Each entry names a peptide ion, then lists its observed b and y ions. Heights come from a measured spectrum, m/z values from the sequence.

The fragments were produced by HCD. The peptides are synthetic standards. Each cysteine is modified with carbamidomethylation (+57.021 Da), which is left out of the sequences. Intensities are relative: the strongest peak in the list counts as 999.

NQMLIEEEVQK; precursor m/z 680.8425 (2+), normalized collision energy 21
```text
(147.11,148) [y1]
(243.11,999) [b2]
(275.17,105) [y2]
(374.15,417) [b3]
(487.23,560) [b4]
(600.32,247) [b5]
(632.33,157) [y5]
(729.36,137) [b6]
(761.37,555) [y6]
(874.45,750) [y7]
(987.54,678) [y8]
(1118.58,903) [y9]
```

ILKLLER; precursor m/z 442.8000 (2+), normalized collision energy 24
```text
(175.12,71) [y1]
(227.18,254) [b2]
(304.16,28) [y2]
(329.72,746) [y5²⁺]
(355.27,39) [b3]
(386.26,415) [y6²⁺]
(417.25,211) [y3]
(468.35,80) [b4]
(530.33,526) [y4]
(581.44,18) [b5]
(658.42,999) [y5]
(710.48,25) [b6]
(771.51,187) [y6]
```

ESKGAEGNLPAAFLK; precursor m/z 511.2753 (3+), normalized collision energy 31
```text
(147.11,64) [y1]
(173.09,3) [b3²⁺]
(204.14,6) [y3²⁺]
(217.08,4) [b2]
(260.20,54) [y2]
(323.70,407) [y6²⁺]
(345.18,4) [b3]
(380.24,12) [y7²⁺]
(402.20,8) [b4]
(407.27,63) [y3]
(443.72,9) [b9²⁺]
(473.24,17) [b5]
(478.30,90) [y4]
(492.24,3) [b10²⁺]
(549.34,192) [y5]
(563.28,3) [b12²⁺]
(602.28,22) [b6]
(646.39,999) [y6]
(659.30,30) [b7]
(759.48,30) [y7]
(773.34,283) [b8]
(873.52,6) [y8]
(886.43,25) [b9]
```